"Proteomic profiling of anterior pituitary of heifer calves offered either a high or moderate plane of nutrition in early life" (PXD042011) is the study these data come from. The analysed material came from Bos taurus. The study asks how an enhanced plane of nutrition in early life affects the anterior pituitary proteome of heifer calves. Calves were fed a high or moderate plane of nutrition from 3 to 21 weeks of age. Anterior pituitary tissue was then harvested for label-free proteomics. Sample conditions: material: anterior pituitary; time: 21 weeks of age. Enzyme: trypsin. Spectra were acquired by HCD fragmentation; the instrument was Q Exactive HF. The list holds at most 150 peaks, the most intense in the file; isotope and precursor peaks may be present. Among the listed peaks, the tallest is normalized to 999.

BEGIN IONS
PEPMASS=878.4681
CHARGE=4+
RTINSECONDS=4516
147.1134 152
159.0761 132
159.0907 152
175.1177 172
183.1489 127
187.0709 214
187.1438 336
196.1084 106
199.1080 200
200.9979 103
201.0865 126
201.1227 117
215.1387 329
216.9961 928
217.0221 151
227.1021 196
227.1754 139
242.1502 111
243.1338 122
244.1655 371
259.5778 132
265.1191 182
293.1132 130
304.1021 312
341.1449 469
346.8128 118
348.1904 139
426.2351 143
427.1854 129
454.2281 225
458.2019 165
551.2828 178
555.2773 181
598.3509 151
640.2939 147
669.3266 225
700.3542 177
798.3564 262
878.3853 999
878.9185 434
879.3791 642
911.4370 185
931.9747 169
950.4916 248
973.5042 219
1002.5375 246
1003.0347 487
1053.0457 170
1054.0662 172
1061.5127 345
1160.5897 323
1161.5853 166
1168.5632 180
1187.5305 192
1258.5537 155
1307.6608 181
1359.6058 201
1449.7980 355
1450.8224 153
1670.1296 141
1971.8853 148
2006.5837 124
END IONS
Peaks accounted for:
mz,ion
147.1134,y1
244.1655,y2
598.3509,y5
1449.7980,y12
1002.5375,y17^2+
1053.0457,y18^2+
215.1387,b2
1061.5127,b10
1160.5897,b11
1307.6608,b12
187.1438,a2
348.1904,internal-FVT
555.2773,internal-PAEEK
159.0907,immonium W
1003.0347,y17^2+ iso1
1161.5853,b11 iso1
Best match: TILPHDPTADVFVTPAEEKPVEIQWVKPEPK, probability 90%
Formula: C163H252N38O48
Calculated mass: 3509.8446 Da
Precursor mass error: -0.4 ppm
Share of listed intensity explained: 28%
Bond coverage: 10 of 30
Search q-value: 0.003
Source protein: Ribosome biogenesis protein BRX1 homolog (BRIX1, Q3SZZ0)
Order taken from the database: T1-I2, L3-D10, P15-K19, P20-V26, K27-E29